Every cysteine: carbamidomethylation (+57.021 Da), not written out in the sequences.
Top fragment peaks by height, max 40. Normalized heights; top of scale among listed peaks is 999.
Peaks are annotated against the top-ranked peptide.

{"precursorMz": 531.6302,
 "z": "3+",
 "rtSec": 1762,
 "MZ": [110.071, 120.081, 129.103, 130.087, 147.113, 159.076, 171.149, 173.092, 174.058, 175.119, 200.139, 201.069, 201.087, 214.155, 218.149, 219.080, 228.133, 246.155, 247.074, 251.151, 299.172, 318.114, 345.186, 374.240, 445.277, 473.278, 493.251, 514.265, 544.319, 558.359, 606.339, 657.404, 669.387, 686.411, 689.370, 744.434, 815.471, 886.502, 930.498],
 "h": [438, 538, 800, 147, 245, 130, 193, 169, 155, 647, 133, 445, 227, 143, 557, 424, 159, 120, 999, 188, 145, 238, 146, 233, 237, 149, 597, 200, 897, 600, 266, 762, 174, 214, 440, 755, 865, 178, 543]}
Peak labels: 110.071 = Imm-H, 129.103 = y1-H2O, 130.087 = y1-NH3, 147.113 = y1, 200.139 = y2-H2O, 218.149 = y2, 228.133 = internal AGV, 251.151 = b2, 299.172 = internal GQL, 345.186 = b7-H2O(2+), 374.240 = y4, 445.277 = y5, 493.251 = b5, 558.359 = y6, 606.339 = b6, 669.387 = y7-NH3, 686.411 = y7, 689.370 = b7-H2O, 815.471 = y8, 886.502 = y9
First choice: LHGGQLTAEQIAGVAK
Posterior probability: 99%
Bond coverage: 11 of 15; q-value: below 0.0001; Species: Caulobacter vibrioides; Measured neutral mass: 1591.869 Da; Stretches of unproven order: L1-H2, G3-Q5, G13-V14
Probably mixed in: MDASLALNAR (2+), giving 175.119 = y1, 246.155 = y2, 247.074 = b2, 318.114 = b3, 544.319 = y5, 657.404 = y6, 744.434 = y7, 930.498 = y9

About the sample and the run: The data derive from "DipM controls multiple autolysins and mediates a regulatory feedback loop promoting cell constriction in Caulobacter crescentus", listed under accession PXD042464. organism=Caulobacter vibrioides. The study maps protein interaction partners of the cell-division regulator DipM and its autolysin targets in Caulobacter crescentus by crosslinking co-immunoprecipitation and mass spectrometry. These runs belong to the SdpA-FLAG bait experiment, in which the FLAG-tagged lytic transglycosylase SdpA is compared with an untagged SdpA control strain. The proteins had been digested by trypsin. Instrument: Q Exactive Plus (fragmentation by HCD).